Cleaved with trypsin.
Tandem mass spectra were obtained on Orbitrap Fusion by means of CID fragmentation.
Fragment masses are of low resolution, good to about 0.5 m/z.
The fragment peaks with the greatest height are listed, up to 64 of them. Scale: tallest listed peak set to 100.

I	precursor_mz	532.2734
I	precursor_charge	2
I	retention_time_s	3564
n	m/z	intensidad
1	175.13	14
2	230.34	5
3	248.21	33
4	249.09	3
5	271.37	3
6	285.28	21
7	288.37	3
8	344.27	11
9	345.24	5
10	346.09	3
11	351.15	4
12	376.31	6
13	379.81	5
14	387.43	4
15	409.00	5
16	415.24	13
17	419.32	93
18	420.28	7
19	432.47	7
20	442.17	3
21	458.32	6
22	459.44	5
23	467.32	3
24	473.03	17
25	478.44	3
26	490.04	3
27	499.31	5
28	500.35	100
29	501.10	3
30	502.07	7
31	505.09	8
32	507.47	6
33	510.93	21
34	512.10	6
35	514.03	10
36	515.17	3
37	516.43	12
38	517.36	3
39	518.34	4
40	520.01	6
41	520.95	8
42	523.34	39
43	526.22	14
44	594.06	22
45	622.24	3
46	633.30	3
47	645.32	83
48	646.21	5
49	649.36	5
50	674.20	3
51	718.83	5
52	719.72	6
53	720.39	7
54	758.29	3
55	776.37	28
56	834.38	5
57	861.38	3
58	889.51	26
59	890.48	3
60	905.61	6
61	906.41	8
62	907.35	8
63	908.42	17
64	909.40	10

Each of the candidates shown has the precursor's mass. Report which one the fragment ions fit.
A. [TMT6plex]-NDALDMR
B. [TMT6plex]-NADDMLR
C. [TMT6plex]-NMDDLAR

B, peptide [TMT6plex]-NADDMLR.

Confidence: very likely
Assignments: {"y(1)": 175.13, "y(2)": 288.37, "b(1)": 344.27, "b(2)": 415.24, "y(3)": 419.32, "y(3) isotope": 420.28, "precursor-H2O++": 523.34, "b(4)": 645.32, "b(4) isotope": 646.21, "y(5)": 649.36, "y(6)": 720.39, "b(5)-H2O": 758.29, "b(5)": 776.37, "b(6)": 889.51, "b(6) isotope": 890.48}